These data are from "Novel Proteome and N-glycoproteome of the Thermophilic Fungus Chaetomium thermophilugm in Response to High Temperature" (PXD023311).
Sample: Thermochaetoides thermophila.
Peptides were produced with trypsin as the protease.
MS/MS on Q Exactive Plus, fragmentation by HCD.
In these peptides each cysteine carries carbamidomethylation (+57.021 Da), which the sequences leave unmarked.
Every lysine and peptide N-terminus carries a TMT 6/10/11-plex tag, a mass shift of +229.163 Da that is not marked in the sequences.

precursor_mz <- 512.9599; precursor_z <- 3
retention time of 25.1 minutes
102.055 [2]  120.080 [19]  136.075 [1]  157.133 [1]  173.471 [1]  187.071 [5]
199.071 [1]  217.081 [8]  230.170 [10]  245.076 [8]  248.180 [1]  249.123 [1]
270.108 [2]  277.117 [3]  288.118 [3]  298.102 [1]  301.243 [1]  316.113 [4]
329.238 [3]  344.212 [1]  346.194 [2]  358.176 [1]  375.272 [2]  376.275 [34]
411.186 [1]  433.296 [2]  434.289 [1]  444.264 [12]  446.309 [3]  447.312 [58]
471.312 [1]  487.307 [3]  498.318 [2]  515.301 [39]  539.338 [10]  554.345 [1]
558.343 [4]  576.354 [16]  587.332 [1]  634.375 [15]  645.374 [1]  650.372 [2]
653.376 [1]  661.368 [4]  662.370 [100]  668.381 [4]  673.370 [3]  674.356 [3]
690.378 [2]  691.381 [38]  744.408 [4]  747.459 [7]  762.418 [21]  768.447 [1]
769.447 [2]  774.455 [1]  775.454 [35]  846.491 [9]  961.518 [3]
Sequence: VDAFLAN[Deamidated]EAK, 0.99
Formula: C64[13C]8H115N13[15N]2O21
Calculated monoisotopic mass: 1535.8601 Da
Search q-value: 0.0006
Protein match: 6-phosphogluconate dehydrogenase, decarboxylating (CTHT_0060270, G0SEZ8)
Residues whose order the peaks leave open: none
What each peak is:
  102.055 imm. E
  120.080 imm. F
  187.071 internal DA
  217.081 internal N[Deamidated]E-28
  230.170 intact tag
  245.076 internal N[Deamidated]E
  298.102 internal AN[Deamidated]E-18
  301.243 a1
  316.113 internal AN[Deamidated]E
  329.238 b1
  346.194 y4^2+
  376.275 y1
  444.264 b2
  447.312 y2
  487.307 a3
  515.301 b3
  558.343 y3-18
  576.354 y3
  634.375 a4
  662.370 b4
  673.370 y4-18
  674.356 y4-17
  691.381 y4
  744.408 y5-18
  747.459 a5
  762.418 y5
  775.454 b5
  846.491 b6
  961.518 b7